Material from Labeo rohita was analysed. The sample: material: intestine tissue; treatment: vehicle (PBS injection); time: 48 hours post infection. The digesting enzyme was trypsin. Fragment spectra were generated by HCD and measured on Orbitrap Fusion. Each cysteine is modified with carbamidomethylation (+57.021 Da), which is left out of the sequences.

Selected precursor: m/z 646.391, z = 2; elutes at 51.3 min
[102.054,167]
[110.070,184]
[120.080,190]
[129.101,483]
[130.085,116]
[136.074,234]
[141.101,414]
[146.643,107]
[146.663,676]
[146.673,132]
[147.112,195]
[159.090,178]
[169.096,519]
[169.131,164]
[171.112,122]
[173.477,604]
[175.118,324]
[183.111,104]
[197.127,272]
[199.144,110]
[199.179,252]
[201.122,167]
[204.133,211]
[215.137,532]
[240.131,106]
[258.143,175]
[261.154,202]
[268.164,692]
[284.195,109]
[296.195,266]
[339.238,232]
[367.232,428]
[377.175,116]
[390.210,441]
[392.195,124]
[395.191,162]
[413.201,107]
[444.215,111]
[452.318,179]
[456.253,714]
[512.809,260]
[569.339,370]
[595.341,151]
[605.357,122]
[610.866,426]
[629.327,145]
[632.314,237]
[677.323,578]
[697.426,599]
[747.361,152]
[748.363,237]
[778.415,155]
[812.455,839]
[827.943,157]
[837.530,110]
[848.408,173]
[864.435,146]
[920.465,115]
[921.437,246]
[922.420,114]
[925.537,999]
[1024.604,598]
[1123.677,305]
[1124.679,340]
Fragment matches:
175.118: y1
456.253: y4
569.339: y5
697.426: y6
812.455: y7
925.537: y8
1024.604: y9
512.809: y9²⁺
1123.677: y10
610.866: y11²⁺
169.096: b2
268.164: b3
367.232: b4
595.341: b6
141.101: a2
339.238: a4
169.131: internal-PV-CO
197.127: internal-PV
199.144: internal-VV
296.195: internal-PVV
1124.679: y10 M+1
Candidate peptides:
1. APVVLDKLPSPR (confident, 99%)
PTMs: none; Molecular formula: C59H102N16O16; Share of listed intensity explained: 50%; Backbone bonds with an ion: 9 of 11; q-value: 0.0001; Measured neutral mass: 1290.767 Da